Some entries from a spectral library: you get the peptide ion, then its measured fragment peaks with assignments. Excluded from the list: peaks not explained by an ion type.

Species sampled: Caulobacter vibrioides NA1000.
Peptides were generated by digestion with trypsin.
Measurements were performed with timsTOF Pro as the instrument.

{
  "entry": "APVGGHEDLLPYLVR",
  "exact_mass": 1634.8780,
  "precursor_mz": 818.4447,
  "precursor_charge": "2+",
  "mz": [491.271, 519.268, 647.387, 648.310, 656.357, 656.859, 760.468, 763.334, 873.555, 876.419, 988.580, 989.502, 1117.624, 1254.683, 1368.725, 1467.801, 1564.847, 1635.884],
  "int": [1, 2, 6, 2, 1, 1, 2, 2, 2, 1, 1, 2, 2, 3, 5, 2, 6, 100],
  "label": ["a6+", "b6+", "y5+", "b7+", "y11++", "y11++ iso1", "y6+", "b8+", "y7+", "b9+", "y8+", "b10+", "y9+", "y10+", "y12+", "y13+", "y14+", "prec+"]
}
Confidence: confident

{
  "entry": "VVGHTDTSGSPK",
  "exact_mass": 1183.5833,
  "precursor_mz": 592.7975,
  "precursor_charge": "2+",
  "mz": [244.163, 365.229, 393.223, 543.262, 576.298, 609.293, 691.324, 710.345, 792.373, 923.425, 929.426, 941.430, 968.448, 986.455, 1085.518, 1184.589],
  "int": [1, 2, 2, 3, 2, 1, 5, 1, 6, 1, 6, 4, 5, 23, 8, 100],
  "label": ["y2+", "a4+", "b4+", "y11++", "y6+", "b6+", "y7+", "b7+", "y8+", "b10-H2O+", "y9+", "b10+", "y10-H2O+", "y10+", "y11+", "prec+"]
}
Confidence: confident